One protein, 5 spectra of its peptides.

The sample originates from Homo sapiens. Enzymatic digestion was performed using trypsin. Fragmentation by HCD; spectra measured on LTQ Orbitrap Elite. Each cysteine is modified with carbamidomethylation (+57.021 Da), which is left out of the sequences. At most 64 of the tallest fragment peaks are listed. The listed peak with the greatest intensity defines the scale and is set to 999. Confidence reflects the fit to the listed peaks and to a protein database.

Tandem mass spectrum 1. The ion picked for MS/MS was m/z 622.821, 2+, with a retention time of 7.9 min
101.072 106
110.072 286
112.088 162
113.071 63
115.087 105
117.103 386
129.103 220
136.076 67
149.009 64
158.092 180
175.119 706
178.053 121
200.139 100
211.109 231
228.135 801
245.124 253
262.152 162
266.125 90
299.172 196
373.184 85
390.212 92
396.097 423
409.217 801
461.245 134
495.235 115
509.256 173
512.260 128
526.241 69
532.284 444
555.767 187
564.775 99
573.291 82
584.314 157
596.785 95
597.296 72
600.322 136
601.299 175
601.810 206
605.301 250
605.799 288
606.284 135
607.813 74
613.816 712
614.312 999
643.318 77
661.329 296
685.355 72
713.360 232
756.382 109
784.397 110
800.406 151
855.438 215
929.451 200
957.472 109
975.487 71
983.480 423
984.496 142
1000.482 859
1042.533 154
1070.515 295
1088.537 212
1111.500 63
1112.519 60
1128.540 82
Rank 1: VQAEREAAQSR
Conf.: 99%
Peak identities:
precursor-NH3^2+ 614.31
y9-NH3 1000.48
b2 228.14
y7^2+ 409.22
precursor-H2O^2+ 613.82
y1 175.12
y5 532.28
b9 983.48
y6 661.33
b10 1070.52
y2-NH3 245.12
b6 713.36
b2-NH3 211.11
b8 855.44
y8-NH3 929.45
b3 299.17
y1-NH3 158.09
y9^2+ 509.26
imm R-NH3 112.09
y2 262.15
b5 584.31
a10 1042.53
y7-NH3 800.41
y4 461.25
b7 784.40
imm Q 101.07
a2 200.14
y10-NH3^2+ 564.78
y3 390.21
y3-NH3 373.18
y10-NH3 1128.54
y10^2+ 573.29
y6-H2O 643.32

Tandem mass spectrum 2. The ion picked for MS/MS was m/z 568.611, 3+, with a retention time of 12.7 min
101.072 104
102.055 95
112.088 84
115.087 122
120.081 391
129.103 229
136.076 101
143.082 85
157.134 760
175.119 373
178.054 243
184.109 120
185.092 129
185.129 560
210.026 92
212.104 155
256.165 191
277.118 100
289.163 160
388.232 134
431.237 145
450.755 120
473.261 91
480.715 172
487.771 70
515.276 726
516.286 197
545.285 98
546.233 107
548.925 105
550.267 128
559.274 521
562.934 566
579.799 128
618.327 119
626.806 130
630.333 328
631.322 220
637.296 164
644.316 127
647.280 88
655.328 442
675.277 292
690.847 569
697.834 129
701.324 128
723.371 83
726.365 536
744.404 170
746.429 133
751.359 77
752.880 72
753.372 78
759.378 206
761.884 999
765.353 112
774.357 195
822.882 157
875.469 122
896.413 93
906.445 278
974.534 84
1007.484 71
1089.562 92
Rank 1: RMEEEERLAEQQR
Conf.: 99%
Peak identities:
y8^2+ 515.28
precursor-NH3^3+ 562.93
y1 175.12
b5 675.28
y5 631.32
y12^2+ 774.36
b7^2+ 480.72
y6 744.40
b10^2+ 637.30
y3 431.24
b11^2+ 701.32
y9^2+ 579.80
y10^2+ 644.32
y7^2+ 450.76
b12^2+ 765.35
b4 546.23
imm Q 101.07
imm E 102.06
a5 647.28
imm R-NH3 112.09

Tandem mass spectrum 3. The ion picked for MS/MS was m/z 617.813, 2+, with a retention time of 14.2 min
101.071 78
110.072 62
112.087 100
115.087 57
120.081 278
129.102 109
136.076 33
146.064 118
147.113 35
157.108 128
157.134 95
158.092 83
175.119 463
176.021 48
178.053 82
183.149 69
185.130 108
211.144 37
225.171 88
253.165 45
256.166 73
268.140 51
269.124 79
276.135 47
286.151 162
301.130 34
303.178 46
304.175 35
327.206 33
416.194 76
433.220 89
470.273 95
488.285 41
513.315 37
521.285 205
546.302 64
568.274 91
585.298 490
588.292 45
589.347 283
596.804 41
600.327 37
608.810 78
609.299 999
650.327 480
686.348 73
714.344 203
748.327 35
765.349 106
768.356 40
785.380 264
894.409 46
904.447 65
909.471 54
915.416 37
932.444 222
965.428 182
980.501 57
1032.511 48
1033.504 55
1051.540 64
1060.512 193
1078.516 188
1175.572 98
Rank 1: RLAEDEAFQR
Conf.: 99%
Peak identities:
precursor-NH3^2+ 609.30
b5 585.30
y5 650.33
y1 175.12
imm F 120.08
b7 785.38
b8 932.44
y4 521.29
b6 714.34
b9 1060.51
y9 1078.52
y8 965.43
y2-NH3 286.15
y1-H2O 157.11
internal LA 185.13
y6 765.35
imm R-NH3 112.09
b4 470.27
internal LA-CO 157.13
b5-NH3 568.27
y3-NH3 433.22
y1-NH3 158.09
imm Q 101.07
precursor-H2O^2+ 608.81
a6 686.35
a8 904.45
a9 1032.51
internal FQ 276.14
y2 303.18
b2-NH3 253.17
b7-NH3 768.36
b8-NH3 915.42
y6-NH3 748.33

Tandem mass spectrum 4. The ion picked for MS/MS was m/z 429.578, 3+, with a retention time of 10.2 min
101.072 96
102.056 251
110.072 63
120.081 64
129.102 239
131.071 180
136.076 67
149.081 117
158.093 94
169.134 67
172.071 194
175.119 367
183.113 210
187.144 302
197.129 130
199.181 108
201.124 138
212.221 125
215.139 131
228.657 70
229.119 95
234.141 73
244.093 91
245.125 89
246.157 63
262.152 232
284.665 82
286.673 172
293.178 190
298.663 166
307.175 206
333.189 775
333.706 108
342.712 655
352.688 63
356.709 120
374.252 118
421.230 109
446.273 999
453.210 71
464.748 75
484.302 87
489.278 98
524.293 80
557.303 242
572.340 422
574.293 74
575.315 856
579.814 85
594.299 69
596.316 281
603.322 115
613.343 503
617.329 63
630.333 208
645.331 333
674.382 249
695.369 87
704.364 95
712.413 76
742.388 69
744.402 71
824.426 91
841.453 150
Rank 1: KRQAEVELASR
Conf.: 99%
Peak identities:
y4 446.27
y5 575.32
y3 333.19
b5 613.34
y1 175.12
b5-NH3 596.32
imm E 102.06
y6 674.38
y5-H2O 557.30
y2 262.15
b5^2+ 307.18
b5-NH3^2+ 298.66
b7 841.45
internal EV-CO 201.12
b6^2+ 356.71
b7^2+ 421.23
imm Q 101.07
internal EV 229.12
y1-NH3 158.09
b7-NH3 824.43
y2-NH3 245.13
b4 484.30
y10^2+ 579.81
b6 712.41
b4-NH3^2+ 234.14

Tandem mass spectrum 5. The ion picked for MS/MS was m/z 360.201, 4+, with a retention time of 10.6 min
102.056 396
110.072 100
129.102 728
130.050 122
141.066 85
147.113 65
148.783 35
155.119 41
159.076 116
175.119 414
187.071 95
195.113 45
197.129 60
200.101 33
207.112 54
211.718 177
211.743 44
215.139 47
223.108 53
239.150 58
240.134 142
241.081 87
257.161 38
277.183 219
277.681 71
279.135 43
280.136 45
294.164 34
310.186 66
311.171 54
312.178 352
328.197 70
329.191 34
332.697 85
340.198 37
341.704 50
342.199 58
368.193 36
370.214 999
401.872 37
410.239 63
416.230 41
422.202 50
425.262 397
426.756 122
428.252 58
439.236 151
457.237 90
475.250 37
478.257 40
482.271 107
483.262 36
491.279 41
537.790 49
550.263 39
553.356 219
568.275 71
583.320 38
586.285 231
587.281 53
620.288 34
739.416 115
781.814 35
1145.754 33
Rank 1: KQAEEIGEKLHR
Conf.: 99%
Peak identities:
y6^2+ 370.21
y1 175.12
y3 425.26
imm E 102.06
y2 312.18
b5 586.29
y4^2+ 277.18
y4 553.36
b2-NH3 240.13
y7^2+ 426.76
internal GE-CO 159.08
y6 739.42
y8-H2O^2+ 482.27
imm H 110.07
internal GE 187.07
b4 457.24
y5-H2O^2+ 332.70
b5-H2O 568.28
b3 328.20
b3-H2O 310.19
b2-H2O 239.15
internal IGEK 428.25
b3-NH3 311.17
y5^2+ 341.70
y8^2+ 491.28
b2 257.16
internal QA 200.10

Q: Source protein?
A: Plectin (PLEC, Q15149).